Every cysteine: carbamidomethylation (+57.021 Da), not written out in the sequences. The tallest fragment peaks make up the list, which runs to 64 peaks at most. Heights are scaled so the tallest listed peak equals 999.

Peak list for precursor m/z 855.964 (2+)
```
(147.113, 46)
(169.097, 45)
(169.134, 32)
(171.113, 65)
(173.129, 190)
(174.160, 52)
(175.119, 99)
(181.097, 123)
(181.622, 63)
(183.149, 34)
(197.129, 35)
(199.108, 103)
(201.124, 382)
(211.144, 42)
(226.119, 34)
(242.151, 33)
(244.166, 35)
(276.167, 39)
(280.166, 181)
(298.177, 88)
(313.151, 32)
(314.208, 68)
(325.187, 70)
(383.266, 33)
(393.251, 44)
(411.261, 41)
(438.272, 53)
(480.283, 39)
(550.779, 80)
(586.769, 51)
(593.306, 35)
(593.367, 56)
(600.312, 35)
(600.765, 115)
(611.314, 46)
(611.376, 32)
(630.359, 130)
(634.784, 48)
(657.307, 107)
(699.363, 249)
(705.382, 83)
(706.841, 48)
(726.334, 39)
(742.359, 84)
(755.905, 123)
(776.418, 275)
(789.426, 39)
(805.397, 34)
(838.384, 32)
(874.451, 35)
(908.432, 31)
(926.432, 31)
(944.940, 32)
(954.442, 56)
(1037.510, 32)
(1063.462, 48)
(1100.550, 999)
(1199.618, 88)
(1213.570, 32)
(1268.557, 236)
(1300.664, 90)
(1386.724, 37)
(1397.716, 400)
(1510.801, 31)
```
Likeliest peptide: TVLPTVPELQEEEVK [99%]
Mods: none | Formula: C76H127N17O27 | Intensity explained: 63% | Cleavages seen: 7 of 14 | Observed mass: 1709.913 Da
Matched peaks: y1 at 147.113, y7 at 874.451, y9 at 1100.550, y9++ at 550.779, y10 at 1199.618, y10++ at 600.312, y11 at 1300.664, y12 at 1397.716, y12++ at 699.363, y13 at 1510.801, y13++ at 755.905, b2 at 201.124, b3 at 314.208, b4 at 411.261, b6 at 611.376, b4-H2O at 393.251, b6-H2O at 593.367, a2 at 173.129, a4 at 383.266, internal-VP-CO at 169.134, internal-PT-CO at 171.113, internal-PT-H2O at 181.097, internal-LP-CO at 183.149, internal-VP at 197.129, internal-PT at 199.108, internal-LP at 211.144, internal-LQ at 242.151, internal-PTV-H2O at 280.166, internal-PTV at 298.177, internal-PELQEE at 726.334

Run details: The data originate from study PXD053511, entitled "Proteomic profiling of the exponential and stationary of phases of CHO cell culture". organism=Cricetulus griseus. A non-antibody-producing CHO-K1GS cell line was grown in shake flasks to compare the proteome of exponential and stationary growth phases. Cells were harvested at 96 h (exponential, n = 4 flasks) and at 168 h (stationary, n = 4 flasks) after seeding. The sample: strain: CHO-K1GS (non-antibody producing); material: cell pellet; medium: CD FortiCHO with 4 mM L-glutamine; treatment: cycloheximide before harvest; dose: 100 µg/ml for 5 min; time: 96 h (exponential phase). Protease: trypsin. Spectra were recorded on Orbitrap Eclipse using HCD fragmentation.